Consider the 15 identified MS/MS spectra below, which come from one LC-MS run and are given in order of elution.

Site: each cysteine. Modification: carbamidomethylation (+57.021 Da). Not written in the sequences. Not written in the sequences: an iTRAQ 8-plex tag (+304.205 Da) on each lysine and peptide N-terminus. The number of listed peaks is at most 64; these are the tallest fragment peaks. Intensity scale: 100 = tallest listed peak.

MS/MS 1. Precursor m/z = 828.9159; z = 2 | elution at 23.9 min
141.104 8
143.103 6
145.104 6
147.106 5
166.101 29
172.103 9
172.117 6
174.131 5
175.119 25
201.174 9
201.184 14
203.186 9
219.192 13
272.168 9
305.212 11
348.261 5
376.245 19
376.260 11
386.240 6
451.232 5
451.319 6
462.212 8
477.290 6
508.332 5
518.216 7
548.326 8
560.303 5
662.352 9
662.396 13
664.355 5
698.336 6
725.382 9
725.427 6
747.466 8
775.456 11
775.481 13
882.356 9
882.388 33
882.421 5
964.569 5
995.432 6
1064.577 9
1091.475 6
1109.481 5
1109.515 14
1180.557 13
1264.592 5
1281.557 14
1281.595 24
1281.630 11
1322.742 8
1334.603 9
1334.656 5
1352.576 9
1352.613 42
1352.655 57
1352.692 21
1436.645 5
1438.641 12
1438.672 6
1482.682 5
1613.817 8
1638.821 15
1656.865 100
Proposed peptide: ATANLPSYNMDR
Probability: 0.90
Monoisotopic mass: 1655.8244 Da; Mass error: -4.3 ppm; Explained intensity: 23%
Peak labels: {"y(1)": 175.119, "cleaved tag": 305.212, "a(1)": 348.261, "b(1)": 376.245, "b(2)": 477.290, "b(3)": 548.326, "a(5)": 747.466, "b(5)": 775.456, "y(7)": 882.388, "y(9)-H2O": 1091.475, "y(9)": 1109.515, "y(10)": 1180.557, "y(11)": 1281.595}

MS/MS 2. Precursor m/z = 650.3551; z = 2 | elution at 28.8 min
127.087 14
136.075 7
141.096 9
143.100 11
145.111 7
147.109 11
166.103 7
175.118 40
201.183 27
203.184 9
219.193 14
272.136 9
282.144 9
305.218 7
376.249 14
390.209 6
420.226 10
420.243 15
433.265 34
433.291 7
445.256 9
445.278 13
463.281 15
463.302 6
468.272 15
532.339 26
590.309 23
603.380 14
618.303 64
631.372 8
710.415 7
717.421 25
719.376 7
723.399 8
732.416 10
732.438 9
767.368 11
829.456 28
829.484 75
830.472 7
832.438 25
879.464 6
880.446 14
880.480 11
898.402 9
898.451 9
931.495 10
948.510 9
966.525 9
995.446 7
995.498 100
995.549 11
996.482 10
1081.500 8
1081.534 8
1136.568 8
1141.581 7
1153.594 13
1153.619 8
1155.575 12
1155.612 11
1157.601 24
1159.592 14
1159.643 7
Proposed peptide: YLEMGINR
Probability: 0.90
Monoisotopic mass: 1298.6960 Da; Mass error: -0.2 ppm; Explained intensity: 15%
Peak labels: {"immonium Y": 136.075, "y(1)": 175.118, "y(2)-NH3": 272.136, "b(1)": 468.272, "y(5)": 590.309, "b(3)": 710.415, "y(7)": 832.438, "b(5)-H2O": 880.446, "b(5)": 898.451}

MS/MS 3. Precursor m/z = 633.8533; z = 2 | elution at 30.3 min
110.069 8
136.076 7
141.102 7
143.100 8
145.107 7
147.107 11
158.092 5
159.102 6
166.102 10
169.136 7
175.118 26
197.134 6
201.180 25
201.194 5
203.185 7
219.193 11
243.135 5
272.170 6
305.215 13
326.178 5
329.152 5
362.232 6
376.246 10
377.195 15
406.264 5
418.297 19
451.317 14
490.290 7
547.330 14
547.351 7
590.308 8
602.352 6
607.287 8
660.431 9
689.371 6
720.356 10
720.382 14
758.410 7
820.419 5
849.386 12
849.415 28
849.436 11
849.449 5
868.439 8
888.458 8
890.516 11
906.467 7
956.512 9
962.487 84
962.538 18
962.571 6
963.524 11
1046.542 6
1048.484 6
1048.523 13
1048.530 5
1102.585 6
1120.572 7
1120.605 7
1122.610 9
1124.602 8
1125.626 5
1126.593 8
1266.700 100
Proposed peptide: LELTEMAR
Probability: 0.98
Monoisotopic mass: 1265.6956 Da; Mass error: -2.8 ppm; Explained intensity: 34%
Peak labels: {"y(1)-NH3": 158.092, "y(1)": 175.118, "cleaved tag": 305.215, "y(3)": 377.195, "b(1)": 418.297, "b(2)": 547.330, "y(5)": 607.287, "b(3)": 660.431, "y(6)": 720.382, "y(7)": 849.415, "b(5)": 890.516, "p": 1266.700}

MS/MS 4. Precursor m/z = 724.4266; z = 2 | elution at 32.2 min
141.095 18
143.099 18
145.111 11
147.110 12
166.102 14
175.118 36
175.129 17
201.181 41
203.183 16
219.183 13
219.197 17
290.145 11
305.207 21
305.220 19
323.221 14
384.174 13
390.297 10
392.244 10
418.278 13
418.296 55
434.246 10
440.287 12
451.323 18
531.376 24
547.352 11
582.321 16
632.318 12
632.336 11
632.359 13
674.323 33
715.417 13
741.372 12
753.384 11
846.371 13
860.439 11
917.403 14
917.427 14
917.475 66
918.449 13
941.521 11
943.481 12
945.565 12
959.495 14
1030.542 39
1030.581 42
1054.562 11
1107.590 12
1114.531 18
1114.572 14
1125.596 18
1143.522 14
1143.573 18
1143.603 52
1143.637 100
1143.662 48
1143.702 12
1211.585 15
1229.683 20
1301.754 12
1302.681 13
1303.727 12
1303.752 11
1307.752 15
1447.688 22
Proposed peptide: LIGIDEVSAAR
Probability: 0.99
Monoisotopic mass: 1446.8349 Da; Mass error: +2.6 ppm; Explained intensity: 22%
Peak labels: {"y(1)": 175.118, "a(1)": 390.297, "b(1)": 418.296, "b(2)": 531.376, "y(6)": 632.336, "p-H2O^2+": 715.417, "y(8)": 860.439, "y(9)": 917.475, "b(6)": 945.565, "y(10)": 1030.542}

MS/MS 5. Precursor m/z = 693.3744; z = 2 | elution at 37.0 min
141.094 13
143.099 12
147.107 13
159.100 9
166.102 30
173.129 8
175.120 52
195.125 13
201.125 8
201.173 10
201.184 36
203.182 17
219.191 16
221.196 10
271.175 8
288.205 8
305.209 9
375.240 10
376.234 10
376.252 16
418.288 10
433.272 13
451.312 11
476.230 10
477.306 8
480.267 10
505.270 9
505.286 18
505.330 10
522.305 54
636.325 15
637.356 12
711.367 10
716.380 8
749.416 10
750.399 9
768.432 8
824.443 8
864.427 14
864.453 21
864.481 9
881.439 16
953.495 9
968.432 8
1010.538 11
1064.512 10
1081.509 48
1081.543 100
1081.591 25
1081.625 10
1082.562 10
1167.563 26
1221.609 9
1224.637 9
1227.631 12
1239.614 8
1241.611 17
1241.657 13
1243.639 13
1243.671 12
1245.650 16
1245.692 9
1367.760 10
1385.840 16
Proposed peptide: AEMIDFSIR
Probability: 0.99
Monoisotopic mass: 1384.7327 Da; Mass error: +1.1 ppm; Explained intensity: 26%
Peak labels: {"y(1)": 175.120, "y(2)-NH3": 271.175, "y(2)": 288.205, "y(3)": 375.240, "b(1)": 376.252, "a(2)": 477.306, "y(4)-NH3": 505.270, "b(2)": 505.286, "y(4)": 522.305, "b(3)": 636.325, "b(4)": 749.416, "y(7)-NH3": 864.427, "b(5)": 864.453, "y(7)": 881.439}

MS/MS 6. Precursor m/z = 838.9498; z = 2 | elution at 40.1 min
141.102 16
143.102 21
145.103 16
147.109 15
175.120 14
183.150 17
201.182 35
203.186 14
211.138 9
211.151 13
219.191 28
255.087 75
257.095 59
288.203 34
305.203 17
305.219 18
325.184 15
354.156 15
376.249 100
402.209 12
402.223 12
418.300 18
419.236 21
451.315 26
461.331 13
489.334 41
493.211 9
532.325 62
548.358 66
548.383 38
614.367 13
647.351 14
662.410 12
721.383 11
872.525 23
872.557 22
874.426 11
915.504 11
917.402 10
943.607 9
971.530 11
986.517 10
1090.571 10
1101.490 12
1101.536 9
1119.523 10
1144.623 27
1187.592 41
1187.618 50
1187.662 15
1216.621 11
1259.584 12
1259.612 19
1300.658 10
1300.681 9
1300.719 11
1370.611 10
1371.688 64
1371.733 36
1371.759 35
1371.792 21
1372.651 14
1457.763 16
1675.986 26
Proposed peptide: LGEVQAGWEDLR
Probability: 0.90
Monoisotopic mass: 1675.8836 Da; Mass error: +0.8 ppm; Explained intensity: 11%
Peak labels: {"y(1)": 175.120, "y(2)": 288.203, "b(1)": 418.300, "y(11)": 1259.612, "b(10)-H2O": 1371.688, "b(10)-NH3": 1372.651}

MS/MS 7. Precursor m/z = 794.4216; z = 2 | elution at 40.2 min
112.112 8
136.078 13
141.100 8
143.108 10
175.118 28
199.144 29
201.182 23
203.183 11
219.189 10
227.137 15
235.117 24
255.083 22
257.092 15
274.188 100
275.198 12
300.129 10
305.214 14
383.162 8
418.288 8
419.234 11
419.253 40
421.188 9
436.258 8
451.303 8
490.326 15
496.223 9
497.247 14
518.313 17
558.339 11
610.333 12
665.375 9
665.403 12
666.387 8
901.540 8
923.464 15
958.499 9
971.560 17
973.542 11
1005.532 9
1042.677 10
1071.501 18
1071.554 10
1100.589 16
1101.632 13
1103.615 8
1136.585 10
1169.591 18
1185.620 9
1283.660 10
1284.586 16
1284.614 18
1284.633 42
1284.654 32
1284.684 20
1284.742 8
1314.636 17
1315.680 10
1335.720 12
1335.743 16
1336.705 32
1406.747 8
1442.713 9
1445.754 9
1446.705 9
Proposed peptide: NVFYELEDVR
Probability: 0.90
Monoisotopic mass: 1586.8247 Da; Mass error: +2.5 ppm; Explained intensity: 27%
Peak labels: {"immonium Y": 136.078, "y(1)": 175.118, "y(2)": 274.188, "cleaved tag": 305.214, "b(1)": 419.253, "a(2)": 490.326, "b(3)": 665.403, "y(7)": 923.464, "y(9)": 1169.591, "b(8)": 1314.636}

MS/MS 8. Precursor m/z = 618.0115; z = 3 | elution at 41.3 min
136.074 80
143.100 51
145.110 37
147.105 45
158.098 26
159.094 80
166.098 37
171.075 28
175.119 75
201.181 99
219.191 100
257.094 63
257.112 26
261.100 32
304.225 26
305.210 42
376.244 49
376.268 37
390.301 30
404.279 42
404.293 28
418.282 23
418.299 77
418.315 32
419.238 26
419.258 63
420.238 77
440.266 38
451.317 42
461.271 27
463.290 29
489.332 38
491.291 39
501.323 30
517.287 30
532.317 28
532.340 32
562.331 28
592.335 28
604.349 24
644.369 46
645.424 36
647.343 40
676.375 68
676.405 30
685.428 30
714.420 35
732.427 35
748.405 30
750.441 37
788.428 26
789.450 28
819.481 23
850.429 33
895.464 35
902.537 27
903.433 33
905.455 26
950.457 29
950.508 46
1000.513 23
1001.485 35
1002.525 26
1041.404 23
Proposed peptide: WANLLTTTGSQSIR
Probability: 0.99
Monoisotopic mass: 1851.0157 Da; Mass error: -1.6 ppm; Explained intensity: 19%
Peak labels: {"immonium W": 159.094, "y(1)": 175.119, "a(1)": 463.290, "b(1)": 491.291, "b(2)": 562.331, "y(6)": 647.343, "b(3)": 676.375, "y(7)": 748.405, "b(4)": 789.450, "b(5)": 902.537, "y(9)": 950.508}

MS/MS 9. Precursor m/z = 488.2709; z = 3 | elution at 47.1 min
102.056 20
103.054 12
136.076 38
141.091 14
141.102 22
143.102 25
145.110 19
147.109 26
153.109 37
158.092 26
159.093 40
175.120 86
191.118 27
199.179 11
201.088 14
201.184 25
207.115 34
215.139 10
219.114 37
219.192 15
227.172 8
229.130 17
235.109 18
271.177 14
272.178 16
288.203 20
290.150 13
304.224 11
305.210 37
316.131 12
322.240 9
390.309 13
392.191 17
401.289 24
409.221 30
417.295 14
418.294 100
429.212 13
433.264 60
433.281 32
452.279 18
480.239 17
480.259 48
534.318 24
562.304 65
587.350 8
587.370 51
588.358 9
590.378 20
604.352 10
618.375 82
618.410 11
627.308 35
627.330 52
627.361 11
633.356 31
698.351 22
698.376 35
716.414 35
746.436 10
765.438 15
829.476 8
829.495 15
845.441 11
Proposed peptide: IAEFAFAYAR
Probability: 0.99
Monoisotopic mass: 1461.7923 Da; Mass error: -1.0 ppm; Explained intensity: 37%
Peak labels: {"immonium E": 102.056, "immonium Y": 136.076, "y(1)-NH3": 158.092, "y(1)": 175.120, "y(2)-NH3": 229.130, "internal-AFA": 290.150, "a(1)": 390.309, "y(3)-NH3": 392.191, "y(3)": 409.221, "b(1)": 418.294, "y(4)": 480.259, "a(3)": 590.378, "b(3)": 618.375, "y(5)": 627.330, "y(6)": 698.351, "b(4)": 765.438, "y(7)": 845.441}

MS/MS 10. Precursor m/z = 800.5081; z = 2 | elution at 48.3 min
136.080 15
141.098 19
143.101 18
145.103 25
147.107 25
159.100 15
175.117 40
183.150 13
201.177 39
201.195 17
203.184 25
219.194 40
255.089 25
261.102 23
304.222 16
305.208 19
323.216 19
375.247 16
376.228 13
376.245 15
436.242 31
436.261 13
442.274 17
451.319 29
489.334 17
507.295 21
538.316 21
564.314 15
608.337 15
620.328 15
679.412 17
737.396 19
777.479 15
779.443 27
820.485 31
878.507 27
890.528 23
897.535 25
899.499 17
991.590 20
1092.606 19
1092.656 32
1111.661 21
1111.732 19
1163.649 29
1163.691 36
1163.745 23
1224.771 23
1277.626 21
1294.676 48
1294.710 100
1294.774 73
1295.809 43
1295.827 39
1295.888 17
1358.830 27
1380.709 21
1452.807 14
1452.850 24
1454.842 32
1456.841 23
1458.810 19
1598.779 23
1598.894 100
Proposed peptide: ALTLGALTLPLGR
Probability: 0.90
Monoisotopic mass: 1599.0026 Da; Mass error: -0.6 ppm; Explained intensity: 11%
Peak labels: {"y(1)": 175.117, "cleaved tag": 305.208, "b(1)": 376.245, "y(4)": 442.274, "b(2)": 489.334, "y(9)": 897.535, "y(11)": 1111.661, "y(12)": 1224.771}

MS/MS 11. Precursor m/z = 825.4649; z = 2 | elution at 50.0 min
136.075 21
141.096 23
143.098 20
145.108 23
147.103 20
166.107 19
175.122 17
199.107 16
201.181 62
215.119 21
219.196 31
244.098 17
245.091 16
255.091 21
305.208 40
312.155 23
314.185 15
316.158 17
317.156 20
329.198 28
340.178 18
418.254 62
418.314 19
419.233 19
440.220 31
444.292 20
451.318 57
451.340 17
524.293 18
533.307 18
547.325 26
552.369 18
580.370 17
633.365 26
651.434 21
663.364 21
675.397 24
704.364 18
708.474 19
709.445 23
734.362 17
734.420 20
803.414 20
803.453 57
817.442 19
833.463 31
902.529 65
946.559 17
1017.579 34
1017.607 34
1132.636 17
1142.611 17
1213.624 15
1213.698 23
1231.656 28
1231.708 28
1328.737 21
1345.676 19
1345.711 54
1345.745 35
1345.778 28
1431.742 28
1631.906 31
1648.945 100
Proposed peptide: NVDTVLMELGVR
Probability: 0.90
Monoisotopic mass: 1648.9125 Da; Mass error: +1.7 ppm; Explained intensity: 11%
Peak labels: {"y(1)": 175.122, "y(3)-NH3": 314.185, "y(4)": 444.292, "y(6)": 704.364, "b(5)": 833.463, "b(6)": 946.559, "y(9)": 1017.579, "y(11)": 1231.656}

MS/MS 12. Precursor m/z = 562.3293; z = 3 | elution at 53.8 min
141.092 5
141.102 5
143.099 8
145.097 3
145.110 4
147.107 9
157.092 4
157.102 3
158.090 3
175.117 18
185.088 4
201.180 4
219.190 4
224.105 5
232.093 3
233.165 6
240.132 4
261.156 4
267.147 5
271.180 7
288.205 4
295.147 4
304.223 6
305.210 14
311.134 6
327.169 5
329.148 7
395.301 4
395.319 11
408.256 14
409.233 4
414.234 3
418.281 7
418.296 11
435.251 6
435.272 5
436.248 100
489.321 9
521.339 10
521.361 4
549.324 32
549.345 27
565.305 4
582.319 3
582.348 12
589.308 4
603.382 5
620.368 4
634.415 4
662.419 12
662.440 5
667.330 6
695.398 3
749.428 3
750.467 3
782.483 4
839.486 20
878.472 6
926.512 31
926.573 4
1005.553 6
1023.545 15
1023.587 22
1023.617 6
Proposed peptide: MLLPSGSLFFLR
Probability: 0.99
Monoisotopic mass: 1683.9689 Da; Mass error: -1.7 ppm; Explained intensity: 53%
Peak labels: {"y(1)-NH3": 158.090, "y(1)": 175.117, "internal-SGS": 232.093, "y(2)-NH3": 271.180, "y(2)": 288.205, "internal-FF": 295.147, "internal-PSGS": 329.148, "a(1)": 408.256, "y(3)": 435.272, "b(1)": 436.248, "a(2)": 521.339, "b(2)": 549.345, "y(4)-NH3": 565.305, "y(4)": 582.348, "a(3)": 634.415, "b(3)": 662.419, "y(7)": 839.486, "y(8)": 926.512, "y(9)-H2O": 1005.553, "y(9)": 1023.545}

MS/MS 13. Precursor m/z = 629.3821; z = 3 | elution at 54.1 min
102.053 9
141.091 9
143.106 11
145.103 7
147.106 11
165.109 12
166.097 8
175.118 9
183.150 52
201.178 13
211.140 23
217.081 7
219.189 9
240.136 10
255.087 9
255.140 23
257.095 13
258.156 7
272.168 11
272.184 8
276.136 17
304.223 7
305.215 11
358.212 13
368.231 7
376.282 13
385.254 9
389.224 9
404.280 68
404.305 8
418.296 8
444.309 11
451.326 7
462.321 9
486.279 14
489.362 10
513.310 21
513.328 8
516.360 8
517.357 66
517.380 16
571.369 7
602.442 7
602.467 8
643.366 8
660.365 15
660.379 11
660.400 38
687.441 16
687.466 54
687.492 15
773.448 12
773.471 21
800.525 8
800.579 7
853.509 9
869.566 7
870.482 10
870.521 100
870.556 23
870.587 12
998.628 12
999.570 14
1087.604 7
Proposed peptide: VLLGLSEPIFQLPR
Probability: 0.99
Monoisotopic mass: 1885.1344 Da; Mass error: -5.2 ppm; Explained intensity: 49%
Peak labels: {"immonium E": 102.053, "y(1)": 175.118, "internal-SE": 217.081, "y(2)-NH3": 255.140, "y(2)": 272.168, "internal-PIF": 358.212, "y(3)-NH3": 368.231, "a(1)": 376.282, "y(3)": 385.254, "b(1)": 404.280, "a(2)": 489.362, "y(4)": 513.310, "b(2)": 517.357, "y(5)-NH3": 643.366, "y(5)": 660.379, "b(4)": 687.466, "y(6)": 773.471, "y(7)-NH3": 853.509, "b(6)-H2O": 869.566, "y(7)": 870.521, "b(7)-H2O": 998.628, "y(8)": 999.570}

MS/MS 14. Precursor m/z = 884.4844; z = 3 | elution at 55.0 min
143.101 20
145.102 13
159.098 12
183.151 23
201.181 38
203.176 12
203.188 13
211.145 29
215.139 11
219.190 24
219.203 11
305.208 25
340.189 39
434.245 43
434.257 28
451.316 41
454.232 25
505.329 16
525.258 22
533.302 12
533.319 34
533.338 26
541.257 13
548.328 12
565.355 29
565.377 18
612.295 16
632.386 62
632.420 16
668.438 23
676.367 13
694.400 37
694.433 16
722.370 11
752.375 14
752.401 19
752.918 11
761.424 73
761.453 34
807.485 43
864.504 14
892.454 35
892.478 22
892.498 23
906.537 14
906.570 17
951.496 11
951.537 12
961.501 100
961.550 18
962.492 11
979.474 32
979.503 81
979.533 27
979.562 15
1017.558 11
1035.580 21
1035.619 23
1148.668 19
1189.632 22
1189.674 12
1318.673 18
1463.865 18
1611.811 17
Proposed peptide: EVVEMSPLENAIEVLENK
Probability: 0.99
Monoisotopic mass: 2650.4349 Da; Mass error: -1.3 ppm; Explained intensity: 44%
Peak labels: {"cleaved tag": 305.208, "b(1)": 434.257, "y(1)": 451.316, "a(2)": 505.329, "b(2)": 533.319, "y(2)-NH3": 548.328, "y(2)": 565.355, "b(3)": 632.386, "y(3)": 694.400, "b(4)": 761.424, "y(4)": 807.485, "b(5)": 892.478, "y(5)": 906.570, "b(6)-H2O": 961.501, "b(6)": 979.503, "y(6)": 1035.580, "y(7)": 1148.668, "b(8)": 1189.632, "b(9)": 1318.673}

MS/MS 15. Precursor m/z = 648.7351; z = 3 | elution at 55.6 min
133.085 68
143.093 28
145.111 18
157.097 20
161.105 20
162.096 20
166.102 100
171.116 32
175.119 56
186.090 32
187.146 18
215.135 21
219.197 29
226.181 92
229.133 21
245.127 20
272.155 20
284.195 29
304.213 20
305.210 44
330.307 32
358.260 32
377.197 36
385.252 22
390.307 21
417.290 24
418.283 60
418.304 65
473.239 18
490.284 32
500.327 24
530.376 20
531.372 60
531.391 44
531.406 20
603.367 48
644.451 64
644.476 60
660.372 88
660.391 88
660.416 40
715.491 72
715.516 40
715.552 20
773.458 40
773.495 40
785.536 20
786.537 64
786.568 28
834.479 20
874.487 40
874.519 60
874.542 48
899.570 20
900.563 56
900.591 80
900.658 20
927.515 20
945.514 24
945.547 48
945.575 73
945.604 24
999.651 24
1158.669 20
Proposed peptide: LLLAANVATLGLLMAR
Probability: 0.99
Monoisotopic mass: 1943.1908 Da; Mass error: -3.8 ppm; Explained intensity: 37%
Peak labels: {"y(1)": 175.119, "y(2)-NH3": 229.133, "internal-LGL": 284.195, "y(3)": 377.197, "a(1)": 390.307, "b(1)": 418.304, "y(4)": 490.284, "b(2)": 531.372, "y(5)": 603.367, "b(3)": 644.476, "y(6)": 660.391, "b(4)": 715.491, "y(7)": 773.458, "b(5)": 786.537, "y(8)": 874.519, "b(6)": 900.591, "y(9)": 945.547, "b(7)": 999.651, "y(11)": 1158.669}

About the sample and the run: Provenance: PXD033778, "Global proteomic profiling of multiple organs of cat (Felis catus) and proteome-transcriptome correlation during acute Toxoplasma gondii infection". The sample is from Felis catus. Sample conditions: time: 7 days post-infection. The proteins underwent trypsin digestion. The instrument used was TripleTOF 5600.